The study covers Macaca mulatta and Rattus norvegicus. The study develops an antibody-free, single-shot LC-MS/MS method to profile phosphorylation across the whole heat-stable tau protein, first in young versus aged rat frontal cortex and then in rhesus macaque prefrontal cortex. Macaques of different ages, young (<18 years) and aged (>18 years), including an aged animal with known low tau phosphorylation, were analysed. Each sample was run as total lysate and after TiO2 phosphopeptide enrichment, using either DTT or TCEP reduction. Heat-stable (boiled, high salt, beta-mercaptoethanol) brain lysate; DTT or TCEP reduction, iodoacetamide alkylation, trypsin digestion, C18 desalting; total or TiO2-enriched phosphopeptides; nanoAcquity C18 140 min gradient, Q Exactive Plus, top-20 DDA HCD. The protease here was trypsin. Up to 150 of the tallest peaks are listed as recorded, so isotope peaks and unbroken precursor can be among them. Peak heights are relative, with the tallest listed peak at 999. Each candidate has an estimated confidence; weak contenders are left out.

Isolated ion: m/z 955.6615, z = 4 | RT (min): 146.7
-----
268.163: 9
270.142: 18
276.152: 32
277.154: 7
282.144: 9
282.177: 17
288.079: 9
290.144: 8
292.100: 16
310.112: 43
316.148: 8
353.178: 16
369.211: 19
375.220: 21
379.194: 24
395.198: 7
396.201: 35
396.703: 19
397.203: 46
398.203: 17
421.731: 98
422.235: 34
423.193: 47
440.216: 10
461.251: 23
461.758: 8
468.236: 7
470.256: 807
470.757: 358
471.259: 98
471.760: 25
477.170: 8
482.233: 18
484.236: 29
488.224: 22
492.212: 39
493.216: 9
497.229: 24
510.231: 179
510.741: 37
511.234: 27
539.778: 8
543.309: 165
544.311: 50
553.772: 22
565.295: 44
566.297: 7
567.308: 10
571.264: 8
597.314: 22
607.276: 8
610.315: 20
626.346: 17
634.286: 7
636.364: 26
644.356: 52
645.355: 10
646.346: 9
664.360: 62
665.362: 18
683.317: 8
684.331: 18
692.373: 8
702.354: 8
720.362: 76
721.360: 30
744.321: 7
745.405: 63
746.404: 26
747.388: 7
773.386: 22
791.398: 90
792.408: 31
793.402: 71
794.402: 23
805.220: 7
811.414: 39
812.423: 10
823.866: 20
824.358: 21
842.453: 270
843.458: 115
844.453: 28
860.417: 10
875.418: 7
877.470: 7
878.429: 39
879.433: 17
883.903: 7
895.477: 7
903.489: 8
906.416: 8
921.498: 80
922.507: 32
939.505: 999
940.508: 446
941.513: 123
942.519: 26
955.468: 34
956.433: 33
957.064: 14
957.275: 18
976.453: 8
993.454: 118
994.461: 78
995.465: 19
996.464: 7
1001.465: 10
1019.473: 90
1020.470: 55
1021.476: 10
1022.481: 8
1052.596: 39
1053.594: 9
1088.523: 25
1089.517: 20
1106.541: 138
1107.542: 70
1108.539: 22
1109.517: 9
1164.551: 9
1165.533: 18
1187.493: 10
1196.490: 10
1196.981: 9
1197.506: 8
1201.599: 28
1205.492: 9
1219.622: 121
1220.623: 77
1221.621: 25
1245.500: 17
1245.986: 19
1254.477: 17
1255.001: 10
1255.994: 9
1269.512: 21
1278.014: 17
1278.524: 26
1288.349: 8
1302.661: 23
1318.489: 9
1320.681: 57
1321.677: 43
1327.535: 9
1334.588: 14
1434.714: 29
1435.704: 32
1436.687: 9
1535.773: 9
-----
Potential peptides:
1. GHDLSPLASDILTNTS[+79.9663]GS[+79.9663]M[+15.9949]DEGDDYLPPTTPAVEK (35%)
2. GHDLSPLASDILTNT[+79.9663]S[+79.9663]GSM[+15.9949]DEGDDYLPPTTPAVEK (20%)
3. GHDLSPLASDILTNT[+79.9663]SGS[+79.9663]M[+15.9949]DEGDDYLPPTTPAVEK (15%)
4. GHDLSPLASDILTNTS[+79.9663]GSM[+15.9949]DEGDDY[+79.9663]LPPTTPAVEK (10%)
The fragments leave the site open.
Precursor neutral mass: 3818.617 Da
Annotated peaks for the leading candidate:
| m/z | ion |
|---|---|
| 276.152 | y2 |
| 375.220 | y3 |
| 543.309 | y5 |
| 644.356 | y6 |
| 745.405 | y7 |
| 842.453 | y8 |
| 421.731 | y8^2 |
| 939.505 | y9 |
| 470.256 | y9^2 |
| 1052.596 | y10 |
| 310.112 | b3 |
| 423.193 | b4 |
| 510.231 | b5 |
| 607.276 | b6 |
| 720.362 | b7 |
| 791.398 | b8 |
| 396.201 | b8^2 |
| 878.429 | b9 |
| 993.454 | b10 |
| 497.229 | b10^2 |
| 1106.541 | b11 |
| 553.772 | b11^2 |
| 1219.622 | b12 |
| 610.315 | b12^2 |
| 1320.681 | b13 |
| 1434.714 | b14 |
| 626.346 | y6-18 |
| 921.498 | y9-18 |
| 461.251 | y9-18^2 |
| 292.100 | b3-18 |
| 492.212 | b5-18 |
| 702.354 | b7-18 |
| 773.386 | b8-18 |
| 860.417 | b9-18 |
| 488.224 | b10-18^2 |
| 1088.523 | b11-18 |
| 1201.599 | b12-18 |
| 1302.661 | b13-18 |
| 395.198 | a4 |
| 482.233 | a5 |
| 268.163 | int PAV |
| 270.142 | int TPA |
| 277.154 | int YL |
| 282.177 | int PLA |
| 288.079 | int GDD |
| 316.148 | int DLS |
| 369.211 | int SPLA |
| 397.203 | int PPTT |
| 471.259 | int YLPP |
| 484.236 | int PLASD |
| 565.295 | int PPTTPA |
| 567.308 | int PTTPAV |
| 597.314 | int PLASDI |
| 396.703 | b8^2+i |
| 398.203 | int PPTT+i |
| 422.235 | y8^2+i |
| 461.758 | y9-18^2+i |
| 470.757 | y9^2+i |
| 493.216 | b5-18+i |
| 511.234 | b5+i |
| 544.311 | y5+i |
| 566.297 | int PPTTPA+i |
| 645.355 | y6+i |
| 721.360 | b7+i |
| 746.404 | y7+i |
| 792.408 | b8+i |
| 843.458 | y8+i |
| 879.433 | b9+i |
| 922.507 | y9-18+i |
| 940.508 | y9+i |
| 941.513 | y9+2i |
| 942.519 | y9+3i |
| 994.461 | b10+i |
| 995.465 | b10+2i |
| 996.464 | b10+3i |
| 1053.594 | y10+i |
| 1089.517 | b11-18+i |
| 1107.542 | b11+i |
| 1108.539 | b11+2i |
| 1220.623 | b12+i |
| 1221.621 | b12+2i |
| 1321.677 | b13+i |